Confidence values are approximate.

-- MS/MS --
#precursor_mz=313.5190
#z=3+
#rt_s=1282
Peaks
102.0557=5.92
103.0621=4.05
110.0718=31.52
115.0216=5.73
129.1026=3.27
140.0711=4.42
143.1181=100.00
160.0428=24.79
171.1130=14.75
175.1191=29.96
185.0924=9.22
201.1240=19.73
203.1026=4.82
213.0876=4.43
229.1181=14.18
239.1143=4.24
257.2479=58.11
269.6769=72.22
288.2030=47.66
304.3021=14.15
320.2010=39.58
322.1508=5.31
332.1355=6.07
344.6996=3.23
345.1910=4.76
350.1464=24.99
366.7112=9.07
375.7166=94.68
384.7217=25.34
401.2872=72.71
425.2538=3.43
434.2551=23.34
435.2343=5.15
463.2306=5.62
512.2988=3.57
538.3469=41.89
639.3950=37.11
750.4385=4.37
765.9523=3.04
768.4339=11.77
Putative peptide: AVETHLLR, probability 0.99
Monoisotopic mass: 937.5345 Da | Share of listed intensity explained: 77% | Backbone bonds with an ion: 7 of 7 | Protein's organism: Homo sapiens
Fragment matches: {"immonium E": 102.0557, "immonium H": 110.0718, "a2": 143.1181, "b2": 171.1130, "y1": 175.1191, "VE-CO internal": 201.1240, "VE internal": 229.1181, "TH internal": 239.1143, "y4++": 269.6769, "y2": 288.2030, "y5++": 320.2010, "y6-H2O++": 375.7166, "y6++": 384.7217, "y3": 401.2872, "y7-H2O++": 425.2538, "y7++": 434.2551, "y4": 538.3469, "y5": 639.3950, "y6": 768.4339}

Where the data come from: The sample was taken from Homo sapiens. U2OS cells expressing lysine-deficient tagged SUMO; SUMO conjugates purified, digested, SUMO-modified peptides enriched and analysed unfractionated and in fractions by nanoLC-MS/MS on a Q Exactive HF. Sample details: strain: U2OS; material: cells; method: Q Exactive HF; fraction: F3. The peptides come from proteins digested with trypsin. Precursor fragmentation: HCD.